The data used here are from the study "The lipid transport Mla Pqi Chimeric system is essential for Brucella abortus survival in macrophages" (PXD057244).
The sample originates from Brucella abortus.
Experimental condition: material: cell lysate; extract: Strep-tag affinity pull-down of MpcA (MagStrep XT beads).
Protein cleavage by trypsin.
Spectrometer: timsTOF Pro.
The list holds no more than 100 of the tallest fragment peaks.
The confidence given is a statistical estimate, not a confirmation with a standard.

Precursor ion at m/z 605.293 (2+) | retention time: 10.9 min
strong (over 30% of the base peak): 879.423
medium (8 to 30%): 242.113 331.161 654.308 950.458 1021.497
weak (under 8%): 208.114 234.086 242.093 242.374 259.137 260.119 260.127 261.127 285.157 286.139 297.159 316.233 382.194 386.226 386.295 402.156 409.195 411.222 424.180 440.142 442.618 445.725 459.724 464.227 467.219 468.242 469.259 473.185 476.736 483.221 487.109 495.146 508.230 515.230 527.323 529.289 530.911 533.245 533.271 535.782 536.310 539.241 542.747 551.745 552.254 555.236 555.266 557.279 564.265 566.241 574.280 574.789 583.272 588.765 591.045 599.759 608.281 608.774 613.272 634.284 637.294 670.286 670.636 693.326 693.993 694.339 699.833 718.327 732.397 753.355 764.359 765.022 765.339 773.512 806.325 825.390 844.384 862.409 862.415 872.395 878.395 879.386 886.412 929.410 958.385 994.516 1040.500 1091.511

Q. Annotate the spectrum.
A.
- y3 +TYK, 411.222
- y4 +G, 468.242
- y5 +D, 583.272
- y6 +A, 654.308
- y8 +PQ, 879.423
- y9 +A, 950.458
- y10 +A, 1021.497
- b3 +TSA, 260.127
- b4 +A, 331.161
- y5-NH3, 566.241
- y7-H2O, 764.359
- y7-NH3, 765.339
- y9-NH3²⁺, 467.219
- y11-NH3, 1091.511
- b3-H2O, 242.113
- b6-NH3, 539.241

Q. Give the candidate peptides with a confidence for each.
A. TSAAPQADGTYK
Posterior probability: 99%
Alternatives: none

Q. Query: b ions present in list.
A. b3 and b4.

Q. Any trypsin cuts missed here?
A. No missed cleavages.